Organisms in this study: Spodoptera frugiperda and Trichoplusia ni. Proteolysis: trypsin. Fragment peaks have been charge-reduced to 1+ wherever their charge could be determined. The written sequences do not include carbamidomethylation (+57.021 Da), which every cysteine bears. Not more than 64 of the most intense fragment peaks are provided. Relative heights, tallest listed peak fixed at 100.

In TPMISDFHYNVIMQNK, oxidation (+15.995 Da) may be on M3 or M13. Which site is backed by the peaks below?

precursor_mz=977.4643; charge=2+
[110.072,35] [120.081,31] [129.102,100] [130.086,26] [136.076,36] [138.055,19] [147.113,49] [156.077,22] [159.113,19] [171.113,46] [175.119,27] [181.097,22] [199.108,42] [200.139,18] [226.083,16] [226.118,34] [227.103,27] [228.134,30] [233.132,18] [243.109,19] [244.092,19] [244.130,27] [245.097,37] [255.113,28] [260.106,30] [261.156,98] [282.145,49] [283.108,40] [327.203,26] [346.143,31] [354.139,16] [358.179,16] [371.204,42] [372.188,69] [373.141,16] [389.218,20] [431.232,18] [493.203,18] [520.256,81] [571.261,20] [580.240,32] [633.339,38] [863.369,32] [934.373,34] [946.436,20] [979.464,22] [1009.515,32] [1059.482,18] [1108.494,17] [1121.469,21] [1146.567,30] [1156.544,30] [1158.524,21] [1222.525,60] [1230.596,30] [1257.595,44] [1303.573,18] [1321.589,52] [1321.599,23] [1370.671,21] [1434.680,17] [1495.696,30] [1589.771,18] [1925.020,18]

Site = M3; peptide = TPM[Oxidation]ISDFHYNVIMQNK. y4 at 520.256, b10 at 1222.525 and b11 at 1321.589: consistent with M3, not with M13.

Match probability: 99%
Peaks accounted for: {"110.072": "H immonium", "120.081": "F immonium", "129.102": "y1-H2O", "130.086": "y1-NH3", "136.076": "Y immonium", "147.113": "y1", "171.113": "a2", "181.097": "b2-H2O", "199.108": "b2", "243.109": "internal QN", "244.130": "y2-NH3", "245.097": "internal PM[Oxidation]", "260.106": "internal MQ", "261.156": "y2", "282.145": "b3-CH4SO", "327.203": "internal NVI", "346.143": "b3", "358.179": "internal PM[Oxidation]I", "371.204": "y3-H2O", "372.188": "y3-NH3", "389.218": "y3", "520.256": "y4", "633.339": "y5", "1009.515": "y8", "1146.567": "y9", "1158.524": "b10-CH4SO", "1222.525": "b10", "1257.595": "b11-CH4SO", "1303.573": "b11-H2O", "1321.589": "b11", "1370.671": "b12-CH4SO", "1434.680": "b12", "1495.696": "y12"}